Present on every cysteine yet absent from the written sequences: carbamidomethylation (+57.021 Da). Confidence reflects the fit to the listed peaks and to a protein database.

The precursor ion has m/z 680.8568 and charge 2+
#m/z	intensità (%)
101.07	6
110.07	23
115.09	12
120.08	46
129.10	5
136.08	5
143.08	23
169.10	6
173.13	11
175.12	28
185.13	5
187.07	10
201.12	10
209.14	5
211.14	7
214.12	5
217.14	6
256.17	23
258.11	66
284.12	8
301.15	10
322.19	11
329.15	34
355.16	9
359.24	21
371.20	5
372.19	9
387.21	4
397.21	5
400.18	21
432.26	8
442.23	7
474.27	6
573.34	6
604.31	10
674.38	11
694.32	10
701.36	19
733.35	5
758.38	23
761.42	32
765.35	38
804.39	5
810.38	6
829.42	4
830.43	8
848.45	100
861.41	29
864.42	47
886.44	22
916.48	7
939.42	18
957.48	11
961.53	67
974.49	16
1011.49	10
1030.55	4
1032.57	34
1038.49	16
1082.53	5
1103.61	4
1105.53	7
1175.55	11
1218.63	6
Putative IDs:
- AADAALSSTVDALR (confidence 99%)
Modified residues: none | Molecular formula: C56H97N17O22 | Calculated mass: 1359.6994 Da | Precursor mass error: -0.3 ppm | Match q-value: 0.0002 | Organism: Streptomyces rimosus | Residues whose order the peaks leave open: A12-L13
Annotation: a2 = 115.09, b2 = 143.08, LS-28 internal = 173.13, y1 = 175.12, AL internal = 185.13, AD internal = 187.07, LS internal = 201.12, AAL internal = 256.17, b3 = 258.11, a4 = 301.15, b4 = 329.15, y3 = 359.24, DAAL internal = 371.20, a5 = 372.19, b5 = 400.18, y4 = 474.27, y5 = 573.34, y6 = 674.38, y7 = 761.42, y8 = 848.45, y9 = 961.53, y10 = 1032.57, y11 = 1103.61, y12 = 1218.63

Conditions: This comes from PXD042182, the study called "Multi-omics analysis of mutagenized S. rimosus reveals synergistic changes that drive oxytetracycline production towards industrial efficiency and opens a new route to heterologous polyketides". The sample analysed here came from Streptomyces rimosus subsp. rimosus. Multi-omics comparison of wild-type Streptomyces rimosus with a classical-mutagenesis oxytetracycline hyperproducer, and a derivative in which the oxytetracycline cluster was deleted, grown in mannitol minimal medium. Label-free proteomes were taken during the oxytetracycline production phase (24 h) in biological triplicates. The runs here are MaxQuant peak-list partitions that each contain spectra from all samples. Experimental condition: material: cells. The protease used was trypsin. Instrument | Q Exactive HF. Charge deconvolution was applied to those fragments whose charge was readable.